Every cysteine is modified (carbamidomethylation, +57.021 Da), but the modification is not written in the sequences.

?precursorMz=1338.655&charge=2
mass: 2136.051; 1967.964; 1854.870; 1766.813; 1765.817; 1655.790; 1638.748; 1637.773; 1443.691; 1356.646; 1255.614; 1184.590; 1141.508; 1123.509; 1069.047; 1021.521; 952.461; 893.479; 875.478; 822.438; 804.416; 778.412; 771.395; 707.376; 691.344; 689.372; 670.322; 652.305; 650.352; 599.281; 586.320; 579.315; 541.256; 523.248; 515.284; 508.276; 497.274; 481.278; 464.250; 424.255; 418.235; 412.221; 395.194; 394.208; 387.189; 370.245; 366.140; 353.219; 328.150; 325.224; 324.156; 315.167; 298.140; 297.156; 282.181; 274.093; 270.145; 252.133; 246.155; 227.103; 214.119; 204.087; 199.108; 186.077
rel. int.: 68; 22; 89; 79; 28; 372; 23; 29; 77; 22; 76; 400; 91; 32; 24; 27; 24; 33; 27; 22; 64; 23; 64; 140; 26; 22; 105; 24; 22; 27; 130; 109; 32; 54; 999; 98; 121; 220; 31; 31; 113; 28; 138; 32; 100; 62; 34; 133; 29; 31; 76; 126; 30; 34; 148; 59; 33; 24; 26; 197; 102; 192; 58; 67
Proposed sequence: AAATPEPALAQPDSTAPGGTTGQAPPSSK (99%)
PTMs: none
Formula: C113H182N32O43
Calculated mass: 2675.3039 Da
Share of listed intensity explained: 81%
Backbone bonds with an ion: 15 of 28
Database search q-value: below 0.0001
Ions assigned: 199.108 -> internal-TP | 214.119 -> b3 | 227.103 -> internal-PE | 252.133 -> internal-ATP-H2O | 270.145 -> internal-ATP | 282.181 -> internal-PAL | 297.156 -> b4-H2O | 298.140 -> internal-EPA | 315.167 -> b4 | 324.156 -> internal-PEP | 328.150 -> internal-TPE | 353.219 -> internal-PALA | 394.208 -> b5-H2O | 395.194 -> internal-PEPA | 412.221 -> b5 | 418.235 -> y4 | 481.278 -> internal-PALAQ | 497.274 -> y5-H2O | 508.276 -> internal-PEPAL | 515.284 -> y5 | 523.248 -> b6-H2O | 541.256 -> b6 | 579.315 -> internal-PEPALA | 586.320 -> y6 | 670.322 -> y15-NH3²⁺ | 691.344 -> b8-H2O | 771.395 -> y8 | 804.416 -> b9-H2O | 822.438 -> b9 | 875.478 -> b10-H2O | 893.479 -> b10 | 1021.521 -> b11 | 1184.590 -> y13 | 1255.614 -> y14 | 1443.691 -> y16 | 1637.773 -> y18-H2O | 1638.748 -> y18-NH3 | 1655.790 -> y18 | 1765.817 -> y19-H2O | 1766.813 -> y19-NH3 | 1854.870 -> y20 | 1967.964 -> y21 | 2136.051 -> y23

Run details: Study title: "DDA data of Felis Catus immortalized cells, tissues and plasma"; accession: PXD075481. The sample material stems from Felis catus. Sample details: material: brain tissue; health: healthy. Protease: trypsin. Mass spectrometer: Q Exactive HF. Fragmentation method: HCD.